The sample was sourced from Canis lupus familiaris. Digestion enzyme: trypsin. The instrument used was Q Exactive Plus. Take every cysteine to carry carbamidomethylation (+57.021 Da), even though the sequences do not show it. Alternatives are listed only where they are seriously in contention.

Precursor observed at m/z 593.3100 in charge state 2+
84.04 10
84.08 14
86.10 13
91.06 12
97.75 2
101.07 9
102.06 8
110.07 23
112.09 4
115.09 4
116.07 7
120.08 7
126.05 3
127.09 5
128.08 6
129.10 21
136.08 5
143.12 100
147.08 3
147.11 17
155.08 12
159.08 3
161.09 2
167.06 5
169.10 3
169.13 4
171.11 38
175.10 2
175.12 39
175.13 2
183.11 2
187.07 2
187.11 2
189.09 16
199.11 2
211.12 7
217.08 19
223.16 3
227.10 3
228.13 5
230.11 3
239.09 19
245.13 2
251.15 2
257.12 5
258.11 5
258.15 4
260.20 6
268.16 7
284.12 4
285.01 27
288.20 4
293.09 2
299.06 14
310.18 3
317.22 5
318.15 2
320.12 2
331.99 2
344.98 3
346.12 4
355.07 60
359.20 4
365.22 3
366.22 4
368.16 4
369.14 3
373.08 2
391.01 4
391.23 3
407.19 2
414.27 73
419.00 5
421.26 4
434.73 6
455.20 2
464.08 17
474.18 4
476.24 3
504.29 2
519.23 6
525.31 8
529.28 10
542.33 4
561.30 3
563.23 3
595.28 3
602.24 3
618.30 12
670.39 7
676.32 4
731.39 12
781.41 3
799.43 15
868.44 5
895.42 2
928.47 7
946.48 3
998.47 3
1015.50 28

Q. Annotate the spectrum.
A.
a(2) 143.12
y(4) 414.27
b(2) 171.11
y(9) 1015.50
y(1)-18 129.10
y(1) 147.11
y(7) 799.43
imm(K-17) 84.08
imm(L/I) 86.10
imm(E-18) 84.04
imm(Q) 101.07
y(5)-17 525.31
imm(E) 102.06
y(8) 928.47
y(6) 670.39
PGL internal 268.16
y(2) 260.20
y(3) 317.22
SEEQ internal 474.18
b(3) 258.15
SEE internal 346.12
y(5) 542.33
y(9)-17 998.47

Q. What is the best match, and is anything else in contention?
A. {"AVSEEQQPGLK": "confident, 99%"}